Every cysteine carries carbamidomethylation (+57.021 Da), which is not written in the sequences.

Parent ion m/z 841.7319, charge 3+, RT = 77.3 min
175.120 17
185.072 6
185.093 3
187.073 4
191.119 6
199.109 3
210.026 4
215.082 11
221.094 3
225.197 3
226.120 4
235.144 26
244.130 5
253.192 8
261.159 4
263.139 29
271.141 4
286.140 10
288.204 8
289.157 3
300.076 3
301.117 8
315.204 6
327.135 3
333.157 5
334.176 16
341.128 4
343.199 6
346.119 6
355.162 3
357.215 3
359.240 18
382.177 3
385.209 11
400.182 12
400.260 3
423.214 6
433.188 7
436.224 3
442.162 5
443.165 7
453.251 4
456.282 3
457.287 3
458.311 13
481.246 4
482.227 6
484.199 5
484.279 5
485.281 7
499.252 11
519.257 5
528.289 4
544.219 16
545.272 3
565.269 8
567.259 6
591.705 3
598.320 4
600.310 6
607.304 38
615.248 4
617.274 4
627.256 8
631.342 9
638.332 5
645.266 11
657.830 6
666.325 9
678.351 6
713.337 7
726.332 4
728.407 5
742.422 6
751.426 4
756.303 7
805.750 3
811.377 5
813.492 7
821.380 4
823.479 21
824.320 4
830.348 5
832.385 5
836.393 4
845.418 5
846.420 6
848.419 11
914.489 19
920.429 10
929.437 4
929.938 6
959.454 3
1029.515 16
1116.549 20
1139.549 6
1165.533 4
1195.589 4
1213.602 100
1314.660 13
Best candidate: VYAFGGAPTCGQTPSDD(-h2o)CAKVALR 0.65
Neutral mass: 2522.174 Da
Assigned peaks:
175.120 → y1
185.093 → int. PS
199.109 → int. PT
226.120 → int. GAP
235.144 → a2
263.139 → b2
286.140 → int. TPS
288.204 → y2
333.157 → int. AFGG
334.176 → b3
346.119 → int. CGQ
359.240 → y3
382.177 → int. YAF
453.251 → a4
458.311 → y4
481.246 → b4
544.219 → int. PTCGQ
607.304 → y11(2+)
638.332 → a7
645.266 → int. PTCGQT
657.830 → y12(2+)
666.325 → b7
713.337 → y13-NH3(2+)
821.380 → y15-H2O(2+)
846.420 → b9-H2O
914.489 → y8
920.429 → y17-H2O(2+)
929.437 → y17(2+)
929.938 → y17(2+) M+1
1029.515 → y9
1116.549 → y10
1195.589 → y11-H2O
1213.602 → y11
1314.660 → y12

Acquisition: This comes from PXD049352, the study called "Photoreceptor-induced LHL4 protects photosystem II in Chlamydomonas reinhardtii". The analysed material came from Chlamydomonas reinhardtii. Peptides were produced with trypsin as the protease. Spectrometer: Orbitrap Exploris 480.